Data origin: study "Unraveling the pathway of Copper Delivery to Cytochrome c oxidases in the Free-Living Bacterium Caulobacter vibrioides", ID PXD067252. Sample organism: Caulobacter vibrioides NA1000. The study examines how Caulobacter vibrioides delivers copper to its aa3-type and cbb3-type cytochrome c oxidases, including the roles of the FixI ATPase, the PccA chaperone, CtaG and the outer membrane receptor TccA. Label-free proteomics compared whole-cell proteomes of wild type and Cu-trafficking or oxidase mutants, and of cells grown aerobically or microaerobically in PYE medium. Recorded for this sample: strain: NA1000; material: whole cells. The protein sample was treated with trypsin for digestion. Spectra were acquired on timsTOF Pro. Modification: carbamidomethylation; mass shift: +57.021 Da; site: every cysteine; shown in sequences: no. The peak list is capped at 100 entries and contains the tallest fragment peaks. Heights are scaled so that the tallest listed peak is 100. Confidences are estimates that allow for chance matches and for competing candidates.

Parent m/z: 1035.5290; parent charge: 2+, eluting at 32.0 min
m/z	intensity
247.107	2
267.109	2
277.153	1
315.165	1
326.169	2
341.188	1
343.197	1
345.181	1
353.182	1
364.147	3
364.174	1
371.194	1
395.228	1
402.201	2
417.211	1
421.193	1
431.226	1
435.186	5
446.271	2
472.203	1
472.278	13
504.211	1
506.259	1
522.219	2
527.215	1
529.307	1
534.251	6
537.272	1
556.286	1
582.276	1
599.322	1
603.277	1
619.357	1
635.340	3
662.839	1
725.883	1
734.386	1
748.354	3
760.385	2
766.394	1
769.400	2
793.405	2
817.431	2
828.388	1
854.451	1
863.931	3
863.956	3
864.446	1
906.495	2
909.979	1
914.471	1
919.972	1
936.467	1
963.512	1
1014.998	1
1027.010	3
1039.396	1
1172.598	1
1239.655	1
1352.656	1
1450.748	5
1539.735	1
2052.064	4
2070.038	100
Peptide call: GSVVAANGQ(+0.98)LHEISAYPVEK 40% or GSVVAAN(+0.98)GQLHEISAYPVEK 35% or GSVVAANGQLHEISAYPVEK selected as M+1 5%
Peak identities, taking the likeliest candidate: 472.278: y4; 635.340: y5; 793.405: y7; 906.495: y8; 1172.598: y10; 864.446: y16++; 963.512: y18++; 343.197: b4; 599.322: b7; 1027.010: prec-NH3++